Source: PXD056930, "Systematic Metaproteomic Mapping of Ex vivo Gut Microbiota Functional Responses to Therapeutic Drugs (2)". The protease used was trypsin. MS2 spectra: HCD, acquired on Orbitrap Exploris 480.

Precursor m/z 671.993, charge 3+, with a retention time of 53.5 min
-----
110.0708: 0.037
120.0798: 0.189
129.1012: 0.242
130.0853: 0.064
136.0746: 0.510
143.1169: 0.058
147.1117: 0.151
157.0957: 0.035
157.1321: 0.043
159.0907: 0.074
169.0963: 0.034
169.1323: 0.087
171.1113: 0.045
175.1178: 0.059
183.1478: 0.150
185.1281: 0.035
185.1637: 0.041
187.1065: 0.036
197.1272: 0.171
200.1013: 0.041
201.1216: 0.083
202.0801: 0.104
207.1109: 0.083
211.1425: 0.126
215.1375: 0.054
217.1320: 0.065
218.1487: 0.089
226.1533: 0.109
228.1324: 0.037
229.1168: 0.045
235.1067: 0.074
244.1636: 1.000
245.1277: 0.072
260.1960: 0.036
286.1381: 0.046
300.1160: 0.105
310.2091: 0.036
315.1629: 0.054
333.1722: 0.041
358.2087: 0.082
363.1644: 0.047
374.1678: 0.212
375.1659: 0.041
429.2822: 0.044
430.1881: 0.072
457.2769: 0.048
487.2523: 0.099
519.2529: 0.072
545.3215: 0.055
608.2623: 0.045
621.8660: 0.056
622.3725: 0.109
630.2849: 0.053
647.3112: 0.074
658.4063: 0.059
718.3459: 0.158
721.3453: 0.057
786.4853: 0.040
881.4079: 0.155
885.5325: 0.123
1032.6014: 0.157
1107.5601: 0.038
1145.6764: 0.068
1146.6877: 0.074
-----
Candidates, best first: {"YAPFEIPSDIYAQWDAK": "firm"}
Elemental formula: C96H132N20O28
Theoretical neutral mass: 2012.9520 Da
Bond coverage: 10 of 16
Residues the ladder does not order: Y1-A2, P3-E5, P7-I10
Fragment matches: immonium F = 120.0798; y1-H2O = 129.1012; y1-NH3 = 130.0853; immonium Y = 136.0746; y1 = 147.1117; immonium W = 159.0907; y2-NH3 = 201.1216; a2 = 207.1109; y2 = 218.1487; b2 = 235.1067; internal-PSD = 300.1160; y3-H2O = 315.1629; y3 = 333.1722; internal-YAQ = 363.1644; internal-PFE = 374.1678; internal-PFEI = 487.2523; y4 = 519.2529; b5 = 608.2623; y5-NH3 = 630.2849; y5 = 647.3112; y6 = 718.3459; b6 = 721.3453; y7 = 881.4079
Probably co-isolated: VPLFVQIGEVIK, charge 2, m/z 671.41; its peaks: b2 = 197.1272; y2 = 260.1960; b3 = 310.2091; b4 = 457.2769; y5 = 545.3215; y6 = 658.4063; y8 = 885.5325; y9 = 1032.6014; y10 = 1145.6764